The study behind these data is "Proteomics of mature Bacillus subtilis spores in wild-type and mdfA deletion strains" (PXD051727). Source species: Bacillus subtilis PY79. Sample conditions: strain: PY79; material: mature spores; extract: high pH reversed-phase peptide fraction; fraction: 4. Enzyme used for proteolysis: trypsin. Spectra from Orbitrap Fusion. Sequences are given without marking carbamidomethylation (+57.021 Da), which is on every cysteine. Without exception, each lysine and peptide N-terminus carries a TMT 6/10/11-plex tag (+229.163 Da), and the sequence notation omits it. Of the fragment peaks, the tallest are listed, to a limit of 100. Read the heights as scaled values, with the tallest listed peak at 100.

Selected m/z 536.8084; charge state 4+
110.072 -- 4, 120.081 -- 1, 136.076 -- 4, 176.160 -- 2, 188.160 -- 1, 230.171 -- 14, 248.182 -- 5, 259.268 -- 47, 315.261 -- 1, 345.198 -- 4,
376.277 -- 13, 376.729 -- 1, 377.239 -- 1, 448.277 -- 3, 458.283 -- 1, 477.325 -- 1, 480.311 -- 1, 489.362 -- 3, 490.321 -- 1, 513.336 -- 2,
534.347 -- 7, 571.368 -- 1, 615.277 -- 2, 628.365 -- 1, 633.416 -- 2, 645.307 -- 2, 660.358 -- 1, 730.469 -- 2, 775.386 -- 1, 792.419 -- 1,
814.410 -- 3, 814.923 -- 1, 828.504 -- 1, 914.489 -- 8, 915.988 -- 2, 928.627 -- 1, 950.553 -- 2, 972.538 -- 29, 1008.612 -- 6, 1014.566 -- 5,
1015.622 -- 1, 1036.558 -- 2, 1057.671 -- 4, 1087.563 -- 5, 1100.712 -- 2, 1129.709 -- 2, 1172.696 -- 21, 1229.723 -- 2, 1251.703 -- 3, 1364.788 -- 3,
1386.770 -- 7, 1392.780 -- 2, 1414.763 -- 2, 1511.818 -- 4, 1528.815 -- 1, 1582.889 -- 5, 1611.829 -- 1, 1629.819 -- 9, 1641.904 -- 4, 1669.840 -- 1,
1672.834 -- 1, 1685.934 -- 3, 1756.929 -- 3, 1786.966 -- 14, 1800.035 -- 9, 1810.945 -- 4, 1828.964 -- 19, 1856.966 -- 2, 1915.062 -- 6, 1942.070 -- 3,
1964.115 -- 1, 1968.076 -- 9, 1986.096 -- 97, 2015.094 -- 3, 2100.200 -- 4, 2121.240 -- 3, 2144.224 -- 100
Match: DILKEDGYPVGTK plus a sodium ion in place of a proton (+21.982 Da), site not determined 40%; or anything else 60%
Observed mass: 2143.204 Da
Fragment ions: 136.076 [Y immonium] | 230.171 [cleaved tag] | 345.198 [b1] | 376.277 [y1] | 458.283 [b2] | 477.325 [y2] | 534.347 [y3] | 571.368 [b3] | 633.416 [y4] | 730.469 [y5] | 928.627 [b4] | 950.553 [y7] | 1057.671 [b5] | 1087.563 [y8] | 1251.703 [b7] | 1386.770 [a8] | 1414.763 [b8] | 1511.818 [b9] | 1800.035 [y12] | 2144.224 [parent]